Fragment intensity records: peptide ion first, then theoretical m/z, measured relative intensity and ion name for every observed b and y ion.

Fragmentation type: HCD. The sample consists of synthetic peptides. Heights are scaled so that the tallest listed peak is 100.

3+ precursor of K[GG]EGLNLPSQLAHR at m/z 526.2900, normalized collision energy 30
156.593[2] "y2 2+"
175.119[12] "y1"
248.653[3] "y4 2+"
312.178[8] "y2"
312.682[2] "y5 2+"
328.672[6] "b5 2+"
356.198[3] "y6 2+"
372.188[6] "b2"
383.215[27] "y3"
385.214[2] "b6 2+"
404.725[78] "y7 2+"
429.209[3] "b3"
461.267[7] "y8 2+"
477.256[1] "b8 2+"
496.299[29] "y4"
518.288[4] "y9 2+"
541.285[2] "b9 2+"
542.293[14] "b4"
603.341[11] "y11 2+"
624.358[20] "y5"
656.336[65] "b5"
667.862[6] "y12 2+"
711.390[42] "y6"
769.420[50] "b6"
808.442[100] "y7"
921.526[2] "y8"
953.505[3] "b8"
1035.569[1] "y9"
1081.564[4] "b9"

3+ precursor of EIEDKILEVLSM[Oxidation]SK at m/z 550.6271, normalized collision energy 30
147.113[3] "y1"
234.145[10] "y2"
243.134[13] "b2"
291.152[17] "y5 2+"
340.686[5] "y6 2+"
381.180[11] "y3"
405.207[4] "y7 2+"
468.212[87] "y4"
518.291[5] "y9 2+"
581.296[100] "y5"
615.298[2] "b5"
639.852[9] "y11 2+"
680.365[50] "y6"
704.374[29] "y12 2+"
728.383[14] "b6"
760.916[1] "y13 2+"
809.407[37] "y7"
841.467[2] "b7"
922.491[20] "y8"
970.509[7] "b8"
1035.575[6] "y9"
1069.578[2] "b9"

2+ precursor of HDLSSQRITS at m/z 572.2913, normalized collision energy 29
253.093[100] "b2"
366.177[19] "b3"
412.704[17] "b7 2+"
453.209[5] "b4"
469.246[17] "b8 2+"
476.283[4] "y4"
519.770[33] "b9 2+"
604.341[4] "y5"
691.373[38] "y6"
778.405[49] "y7"
891.489[92] "y8"
1006.516[85] "y9"

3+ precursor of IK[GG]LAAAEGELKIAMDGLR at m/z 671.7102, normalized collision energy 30
175.119[7] "y1"
345.224[21] "y3"
356.229[20] "b2"
452.258[6] "y8 2+"
460.251[4] "y4"
469.313[9] "b3"
508.800[7] "y9 2+"
540.350[3] "b4"
573.321[2] "y10 2+"
591.292[7] "y5"
601.832[9] "y11 2+"
611.388[2] "b5"
619.859[2] "b11 2+"
662.329[26] "y6"
666.353[8] "y12 2+"
676.401[4] "b12 2+"
701.872[10] "y13 2+"
737.390[20] "y14 2+"
772.909[49] "y15 2+"
775.413[31] "y7"
811.467[4] "b7"
829.451[100] "y16 2+"
834.953[3] "b15 2+"
903.508[13] "y8"
950.520[22] "y17 2+"
997.531[9] "b9"
1016.592[5] "y9"
1110.615[6] "b10"
1145.635[6] "y10"
1202.656[5] "y11"

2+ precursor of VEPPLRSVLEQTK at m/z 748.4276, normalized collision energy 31
147.113[6] "y1"
229.118[7] "b2"
248.160[7] "y2"
376.219[3] "y3"
505.262[2] "y4"
585.846[2] "y10 2+"
634.372[100] "y11 2+"
698.893[4] "y12 2+"
991.594[3] "b9"
1120.636[6] "b10"
1170.684[4] "y10"
1248.695[5] "b11"
1267.737[9] "y11"

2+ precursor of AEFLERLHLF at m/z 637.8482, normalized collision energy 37
166.086[76] "y1"
201.087[98] "b2"
279.170[41] "y2"
348.155[34] "b3"
416.229[22] "y3"
498.767[25] "b8 2+"
685.414[14] "y5"
746.383[76] "b6"
814.457[79] "y6"
859.467[79] "b7"
927.541[85] "y7"
996.526[72] "b8"
1074.609[100] "y8"

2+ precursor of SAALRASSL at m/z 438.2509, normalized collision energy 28
132.102[14] "y1"
159.076[46] "b2"
219.134[12] "y2"
230.114[11] "b3"
359.216[3] "y7 2+"
394.735[2] "y8 2+"
499.299[7] "b5"
533.304[15] "y5"
570.336[4] "b6"
646.388[29] "y6"
657.368[14] "b7"
717.425[100] "y7"
744.400[15] "b8"
788.462[7] "y8"

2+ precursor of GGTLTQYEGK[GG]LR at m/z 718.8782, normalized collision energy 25
175.119[15] "y1"
216.098[27] "b3"
288.203[16] "y2"
329.182[15] "b4"
430.230[22] "b5"
504.267[5] "y7 2+"
530.341[6] "y3"
554.791[24] "y8 2+"
558.288[11] "b6"
587.362[49] "y4"
611.333[18] "y9 2+"
661.857[24] "y10 2+"
690.367[8] "y11 2+"
716.405[61] "y5"
721.352[10] "b7"
850.394[5] "b8"
879.468[100] "y6"
907.416[1] "b9"
1007.527[75] "y7"
1108.575[90] "y8"
1149.553[7] "b10"
1221.659[4] "y9"
1262.638[6] "b11"